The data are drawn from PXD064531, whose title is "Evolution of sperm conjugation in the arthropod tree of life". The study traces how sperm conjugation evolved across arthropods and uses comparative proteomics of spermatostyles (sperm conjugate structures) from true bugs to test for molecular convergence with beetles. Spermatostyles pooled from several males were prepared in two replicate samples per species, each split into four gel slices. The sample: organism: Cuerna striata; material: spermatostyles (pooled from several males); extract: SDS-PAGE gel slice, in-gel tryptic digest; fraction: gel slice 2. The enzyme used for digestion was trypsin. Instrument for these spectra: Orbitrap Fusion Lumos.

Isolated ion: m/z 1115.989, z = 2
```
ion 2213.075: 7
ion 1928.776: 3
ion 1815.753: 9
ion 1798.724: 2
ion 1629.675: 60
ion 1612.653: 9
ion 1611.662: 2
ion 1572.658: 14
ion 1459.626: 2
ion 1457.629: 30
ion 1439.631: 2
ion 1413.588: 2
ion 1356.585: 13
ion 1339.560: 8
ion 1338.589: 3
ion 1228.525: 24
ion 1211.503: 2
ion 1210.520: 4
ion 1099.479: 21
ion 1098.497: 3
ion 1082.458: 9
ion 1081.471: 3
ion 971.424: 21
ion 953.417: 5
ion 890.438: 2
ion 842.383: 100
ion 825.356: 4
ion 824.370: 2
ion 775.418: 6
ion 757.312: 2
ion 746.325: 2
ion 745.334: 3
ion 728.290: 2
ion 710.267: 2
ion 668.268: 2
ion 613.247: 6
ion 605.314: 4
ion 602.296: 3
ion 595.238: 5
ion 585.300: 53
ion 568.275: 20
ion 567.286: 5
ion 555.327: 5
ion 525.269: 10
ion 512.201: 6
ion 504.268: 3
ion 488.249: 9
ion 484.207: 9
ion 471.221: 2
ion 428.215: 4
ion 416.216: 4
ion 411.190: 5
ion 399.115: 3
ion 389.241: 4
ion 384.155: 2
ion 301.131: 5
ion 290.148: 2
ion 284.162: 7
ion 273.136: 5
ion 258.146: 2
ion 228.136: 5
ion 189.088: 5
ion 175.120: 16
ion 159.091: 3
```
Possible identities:
* TSINWGDTQEQEPC[+57.0215]PPTDR (99%)
Mods: carbamidomethylation on C14
Molecular formula: C92H139N27O36S
Theoretical neutral mass: 2229.9597 Da
Intensity explained: 86%
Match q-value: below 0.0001
Protein: Uncharacterized protein (g.33585, A0A1B6ERD3)
Protein positions: 238-256
Stretches of unproven order: T1-S2, I3-N4, P16-T17
Annotation:
```
ion 2213.075: 7 n/a
ion 1928.776: 3 n/a
ion 1815.753: 9 y15
ion 1798.724: 2 y15-NH3
ion 1629.675: 60 y14
ion 1612.653: 9 y14-NH3
ion 1611.662: 2 y14-H2O
ion 1572.658: 14 y13
ion 1459.626: 2 n/a
ion 1457.629: 30 y12
ion 1439.631: 2 y12-H2O
ion 1413.588: 2 n/a
ion 1356.585: 13 y11
ion 1339.560: 8 y11-NH3
ion 1338.589: 3 y11-H2O
ion 1228.525: 24 y10
ion 1211.503: 2 y10-NH3
ion 1210.520: 4 y10-H2O
ion 1099.479: 21 y9
ion 1098.497: 3 n/a
ion 1082.458: 9 y9-NH3
ion 1081.471: 3 y9-H2O
ion 971.424: 21 y8
ion 953.417: 5 y8-H2O
ion 890.438: 2 n/a
ion 842.383: 100 y7
ion 825.356: 4 y7-NH3
ion 824.370: 2 y7-H2O
ion 775.418: 6 n/a
ion 757.312: 2 b7-NH3
ion 746.325: 2 n/a
ion 745.334: 3 y6
ion 728.290: 2 y6-NH3
ion 710.267: 2 n/a
ion 668.268: 2 internal PC[+57.0215]PPTD
ion 613.247: 6 n/a
ion 605.314: 4 n/a
ion 602.296: 3 b5
ion 595.238: 5 n/a
ion 585.300: 53 y5
ion 568.275: 20 y5-NH3
ion 567.286: 5 y5-H2O
ion 555.327: 5 n/a
ion 525.269: 10 n/a
ion 512.201: 6 n/a
ion 504.268: 3 n/a
ion 488.249: 9 y4
ion 484.207: 9 internal EQEP
ion 471.221: 2 y4-NH3
ion 428.215: 4 n/a
ion 416.216: 4 b4
ion 411.190: 5 internal PPTD
ion 399.115: 3 n/a
ion 389.241: 4 n/a
ion 384.155: 2 n/a
ion 301.131: 5 internal NW
ion 290.148: 2 y2
ion 284.162: 7 b3-H2O
ion 273.136: 5 internal NW-CO
ion 258.146: 2 n/a
ion 228.136: 5 internal IN
ion 189.088: 5 b2
ion 175.120: 16 y1
ion 159.091: 3 W immonium
```